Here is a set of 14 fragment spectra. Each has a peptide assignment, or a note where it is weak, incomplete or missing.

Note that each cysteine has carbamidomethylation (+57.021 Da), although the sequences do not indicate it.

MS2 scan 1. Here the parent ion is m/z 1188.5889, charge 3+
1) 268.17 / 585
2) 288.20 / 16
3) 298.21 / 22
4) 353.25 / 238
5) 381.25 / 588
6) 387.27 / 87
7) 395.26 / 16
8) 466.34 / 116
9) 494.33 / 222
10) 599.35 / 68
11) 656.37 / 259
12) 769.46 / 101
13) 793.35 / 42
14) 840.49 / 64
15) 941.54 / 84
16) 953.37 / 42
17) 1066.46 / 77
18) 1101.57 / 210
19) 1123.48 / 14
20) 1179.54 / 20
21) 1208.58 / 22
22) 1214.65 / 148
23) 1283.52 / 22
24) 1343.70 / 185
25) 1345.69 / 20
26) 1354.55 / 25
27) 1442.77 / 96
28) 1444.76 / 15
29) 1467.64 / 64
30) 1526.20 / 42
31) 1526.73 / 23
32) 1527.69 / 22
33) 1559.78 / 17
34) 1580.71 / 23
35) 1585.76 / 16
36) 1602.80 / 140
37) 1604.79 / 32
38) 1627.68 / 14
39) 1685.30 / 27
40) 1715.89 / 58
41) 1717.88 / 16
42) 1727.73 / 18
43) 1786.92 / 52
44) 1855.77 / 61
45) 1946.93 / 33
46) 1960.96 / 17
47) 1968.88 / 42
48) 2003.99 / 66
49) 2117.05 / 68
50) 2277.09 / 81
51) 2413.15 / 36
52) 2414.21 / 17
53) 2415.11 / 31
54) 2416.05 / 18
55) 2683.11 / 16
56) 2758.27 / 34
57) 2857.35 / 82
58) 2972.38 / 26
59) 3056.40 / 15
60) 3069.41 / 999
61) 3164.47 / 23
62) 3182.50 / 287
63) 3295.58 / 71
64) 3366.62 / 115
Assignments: -
Likeliest peptide: no peptide assigned
Precursor neutral mass: 3562.745 Da

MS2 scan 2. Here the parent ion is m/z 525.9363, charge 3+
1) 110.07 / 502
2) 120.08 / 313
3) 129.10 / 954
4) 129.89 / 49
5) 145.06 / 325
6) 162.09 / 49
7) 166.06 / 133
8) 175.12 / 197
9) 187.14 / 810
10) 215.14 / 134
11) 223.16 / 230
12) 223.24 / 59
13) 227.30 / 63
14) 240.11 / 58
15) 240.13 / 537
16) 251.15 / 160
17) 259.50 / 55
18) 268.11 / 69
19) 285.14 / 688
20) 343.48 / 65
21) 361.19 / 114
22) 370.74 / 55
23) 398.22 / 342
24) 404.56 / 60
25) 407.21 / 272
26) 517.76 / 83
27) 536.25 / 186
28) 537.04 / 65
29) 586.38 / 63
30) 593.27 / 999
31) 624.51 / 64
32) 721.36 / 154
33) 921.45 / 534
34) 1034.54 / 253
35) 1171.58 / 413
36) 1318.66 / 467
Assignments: -
Likeliest peptide: unknown
Precursor neutral mass: 1574.787 Da

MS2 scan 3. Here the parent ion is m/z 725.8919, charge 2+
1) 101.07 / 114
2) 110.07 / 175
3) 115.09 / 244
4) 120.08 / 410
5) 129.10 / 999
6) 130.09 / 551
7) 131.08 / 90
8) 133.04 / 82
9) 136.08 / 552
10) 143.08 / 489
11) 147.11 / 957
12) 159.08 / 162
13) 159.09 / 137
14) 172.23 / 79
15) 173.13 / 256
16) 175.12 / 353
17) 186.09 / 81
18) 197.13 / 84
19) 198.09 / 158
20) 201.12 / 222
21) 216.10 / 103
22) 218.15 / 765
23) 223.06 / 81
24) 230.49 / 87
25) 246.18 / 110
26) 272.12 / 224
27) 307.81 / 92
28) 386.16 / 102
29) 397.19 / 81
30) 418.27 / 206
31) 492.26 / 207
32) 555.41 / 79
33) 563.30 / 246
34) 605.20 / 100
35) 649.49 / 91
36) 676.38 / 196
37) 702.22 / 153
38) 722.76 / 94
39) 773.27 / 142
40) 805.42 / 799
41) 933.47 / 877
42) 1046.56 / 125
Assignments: -
Likeliest peptide: no peptide assigned
Precursor neutral mass: 1449.769 Da

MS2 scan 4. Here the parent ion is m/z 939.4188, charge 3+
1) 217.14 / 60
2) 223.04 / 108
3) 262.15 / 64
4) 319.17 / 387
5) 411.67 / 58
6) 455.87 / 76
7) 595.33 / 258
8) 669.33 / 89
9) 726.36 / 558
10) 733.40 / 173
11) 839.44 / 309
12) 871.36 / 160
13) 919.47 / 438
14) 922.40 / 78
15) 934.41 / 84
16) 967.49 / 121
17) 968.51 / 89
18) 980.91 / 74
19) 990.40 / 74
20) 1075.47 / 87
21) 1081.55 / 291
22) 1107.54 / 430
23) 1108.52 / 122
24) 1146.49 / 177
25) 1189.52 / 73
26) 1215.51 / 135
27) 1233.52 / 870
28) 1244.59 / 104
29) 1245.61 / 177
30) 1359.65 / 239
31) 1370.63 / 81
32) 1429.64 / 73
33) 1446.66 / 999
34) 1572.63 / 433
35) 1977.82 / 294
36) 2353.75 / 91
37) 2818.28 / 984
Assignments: y2 = 262.15, y3 = 319.17, y7 = 733.40, y9 = 919.47, y11 = 1107.54, b14-H2O = 1429.64
Likeliest peptide: DVGTGERVCVDTASMMGMGEGMLIGSR (60%)
Precursor neutral mass: 2815.235 Da

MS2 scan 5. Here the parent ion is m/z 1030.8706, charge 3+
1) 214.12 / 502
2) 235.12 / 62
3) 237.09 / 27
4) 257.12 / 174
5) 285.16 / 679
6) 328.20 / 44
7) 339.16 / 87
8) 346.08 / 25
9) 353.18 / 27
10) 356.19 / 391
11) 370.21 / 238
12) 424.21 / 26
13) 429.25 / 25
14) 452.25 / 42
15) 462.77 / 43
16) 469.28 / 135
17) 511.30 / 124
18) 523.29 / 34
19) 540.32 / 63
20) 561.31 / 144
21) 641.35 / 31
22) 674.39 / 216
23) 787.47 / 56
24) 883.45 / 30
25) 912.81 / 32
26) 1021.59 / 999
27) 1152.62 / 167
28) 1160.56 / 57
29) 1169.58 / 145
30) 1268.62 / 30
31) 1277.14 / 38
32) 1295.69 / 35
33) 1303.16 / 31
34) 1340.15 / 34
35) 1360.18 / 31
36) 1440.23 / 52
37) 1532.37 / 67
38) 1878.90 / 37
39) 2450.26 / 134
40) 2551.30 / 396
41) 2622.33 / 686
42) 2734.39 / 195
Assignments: -
Likeliest peptide: unidentified
Precursor neutral mass: 3089.590 Da

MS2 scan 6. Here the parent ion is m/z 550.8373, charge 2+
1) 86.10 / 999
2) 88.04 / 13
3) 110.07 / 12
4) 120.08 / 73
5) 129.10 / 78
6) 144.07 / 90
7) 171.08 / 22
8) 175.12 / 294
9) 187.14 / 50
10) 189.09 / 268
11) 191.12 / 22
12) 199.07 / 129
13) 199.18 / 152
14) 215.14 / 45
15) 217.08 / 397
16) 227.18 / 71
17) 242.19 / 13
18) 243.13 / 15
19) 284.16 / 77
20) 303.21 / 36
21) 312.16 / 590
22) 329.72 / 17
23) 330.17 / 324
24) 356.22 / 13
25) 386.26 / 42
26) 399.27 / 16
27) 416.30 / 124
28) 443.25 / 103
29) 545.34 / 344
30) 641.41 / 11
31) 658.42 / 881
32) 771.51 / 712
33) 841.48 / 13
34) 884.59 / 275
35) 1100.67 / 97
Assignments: -
Likeliest peptide: unknown
Precursor neutral mass: 1099.660 Da

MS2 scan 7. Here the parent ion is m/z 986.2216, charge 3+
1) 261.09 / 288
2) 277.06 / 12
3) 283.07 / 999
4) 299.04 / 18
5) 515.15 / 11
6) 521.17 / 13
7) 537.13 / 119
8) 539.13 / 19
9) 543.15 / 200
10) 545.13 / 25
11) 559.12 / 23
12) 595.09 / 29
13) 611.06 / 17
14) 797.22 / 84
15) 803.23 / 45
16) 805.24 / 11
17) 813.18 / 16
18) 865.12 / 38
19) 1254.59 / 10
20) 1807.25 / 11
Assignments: -
Likeliest peptide: not identified
Precursor neutral mass: 2955.643 Da

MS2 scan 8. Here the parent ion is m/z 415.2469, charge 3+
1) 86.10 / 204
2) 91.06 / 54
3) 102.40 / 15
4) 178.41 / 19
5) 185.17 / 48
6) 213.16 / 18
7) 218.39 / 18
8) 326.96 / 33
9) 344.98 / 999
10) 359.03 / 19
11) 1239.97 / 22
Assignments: -
Likeliest peptide: none found
Precursor neutral mass: 1242.719 Da

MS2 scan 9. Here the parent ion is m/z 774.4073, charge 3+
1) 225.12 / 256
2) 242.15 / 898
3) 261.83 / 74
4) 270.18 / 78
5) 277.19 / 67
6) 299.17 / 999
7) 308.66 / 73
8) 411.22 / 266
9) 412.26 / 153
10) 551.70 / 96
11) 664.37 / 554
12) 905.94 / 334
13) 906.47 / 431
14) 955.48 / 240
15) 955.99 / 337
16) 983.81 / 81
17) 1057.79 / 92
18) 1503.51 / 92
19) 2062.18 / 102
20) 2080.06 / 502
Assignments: -
Likeliest peptide: unassigned
Precursor neutral mass: 2320.200 Da

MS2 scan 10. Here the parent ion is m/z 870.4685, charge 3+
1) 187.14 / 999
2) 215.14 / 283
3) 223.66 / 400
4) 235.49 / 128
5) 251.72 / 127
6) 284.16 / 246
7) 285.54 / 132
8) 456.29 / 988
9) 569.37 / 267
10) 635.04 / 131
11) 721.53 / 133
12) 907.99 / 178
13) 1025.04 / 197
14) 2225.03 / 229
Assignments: a2 = 187.14, b2 = 215.14, b3-H2O = 284.16, y4 = 456.29, y5 = 569.37
Likeliest peptide: TLSLFYAADFADQLENKIIPALR (60%)
Precursor neutral mass: 2608.384 Da

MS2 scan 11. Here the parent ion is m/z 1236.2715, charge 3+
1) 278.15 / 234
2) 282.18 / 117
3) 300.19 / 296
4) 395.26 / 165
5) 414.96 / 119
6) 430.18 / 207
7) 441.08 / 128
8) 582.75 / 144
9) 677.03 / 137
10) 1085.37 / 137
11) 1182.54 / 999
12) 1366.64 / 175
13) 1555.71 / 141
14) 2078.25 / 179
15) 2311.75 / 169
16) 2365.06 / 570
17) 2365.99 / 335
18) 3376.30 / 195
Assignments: y2 = 278.15, b3-H2O = 282.18, b3 = 300.19, b4-H2O = 395.26, internal-YHE = 430.18, y20++ = 1182.54
Likeliest peptide: IVSLWGADAVAFIPPYHEYNEDTLAALEDLDMK (60%)
Precursor neutral mass: 3705.793 Da

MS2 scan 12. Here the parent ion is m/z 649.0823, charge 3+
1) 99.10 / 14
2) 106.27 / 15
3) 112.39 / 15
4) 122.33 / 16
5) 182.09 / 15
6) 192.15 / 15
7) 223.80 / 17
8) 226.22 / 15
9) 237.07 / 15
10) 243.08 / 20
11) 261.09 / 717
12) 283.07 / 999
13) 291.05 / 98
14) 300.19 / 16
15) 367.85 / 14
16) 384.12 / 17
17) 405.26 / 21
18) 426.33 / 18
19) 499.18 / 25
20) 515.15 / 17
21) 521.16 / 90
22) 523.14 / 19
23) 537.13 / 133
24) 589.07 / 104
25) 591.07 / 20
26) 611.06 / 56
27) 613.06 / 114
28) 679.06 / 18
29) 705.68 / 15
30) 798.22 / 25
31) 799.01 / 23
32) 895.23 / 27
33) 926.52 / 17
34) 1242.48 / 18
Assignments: -
Likeliest peptide: unidentified
Precursor neutral mass: 1944.225 Da

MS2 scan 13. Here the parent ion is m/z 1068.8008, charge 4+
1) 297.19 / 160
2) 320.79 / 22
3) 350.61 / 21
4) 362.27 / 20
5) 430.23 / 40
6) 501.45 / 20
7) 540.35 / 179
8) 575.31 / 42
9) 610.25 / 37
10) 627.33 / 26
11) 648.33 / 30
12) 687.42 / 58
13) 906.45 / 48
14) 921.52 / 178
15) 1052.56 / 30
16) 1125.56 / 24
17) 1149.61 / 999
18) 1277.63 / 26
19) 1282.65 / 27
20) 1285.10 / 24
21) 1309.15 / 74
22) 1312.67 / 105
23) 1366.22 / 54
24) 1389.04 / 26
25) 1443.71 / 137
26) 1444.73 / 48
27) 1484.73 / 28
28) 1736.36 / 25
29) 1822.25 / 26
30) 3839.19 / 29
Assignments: internal-PAK = 297.19, b4 = 430.23, y5 = 540.35, y10++ = 575.31, y11-NH3++ = 648.33, y6 = 687.42, y8 = 921.52, y9 = 1052.56, y10 = 1149.61, b25++ = 1309.15, y11 = 1312.67, y12 = 1443.71, b14 = 1484.73
Likeliest peptide: TTINPAITHGVSEYLGSLEVGKYADIVMYPMSFFPAKPK (90%)
Molecular formula: C198H303N45O56S2; Organism: Nitrososphaera viennensis; Precursor neutral mass: 4271.174 Da

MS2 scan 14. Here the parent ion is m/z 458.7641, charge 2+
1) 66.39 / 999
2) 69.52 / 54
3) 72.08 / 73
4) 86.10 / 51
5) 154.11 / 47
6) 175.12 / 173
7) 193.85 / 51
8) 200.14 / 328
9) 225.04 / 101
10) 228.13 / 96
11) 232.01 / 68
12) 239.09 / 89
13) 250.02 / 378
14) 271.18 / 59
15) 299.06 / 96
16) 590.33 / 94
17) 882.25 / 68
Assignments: imm V = 72.08, imm L/I = 86.10, a2 = 200.14, b2 = 228.13, y5 = 590.33
Likeliest peptide: NLVADTRK (50%)
Precursor neutral mass: 915.514 Da

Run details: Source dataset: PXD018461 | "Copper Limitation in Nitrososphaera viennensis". Sample origin: Nitrososphaera viennensis EN76. Digestion of the proteins employed trypsin. What were the spectra measured on? Q Exactive Plus. The software merged each recognised isotope cluster into one peak at charge 1.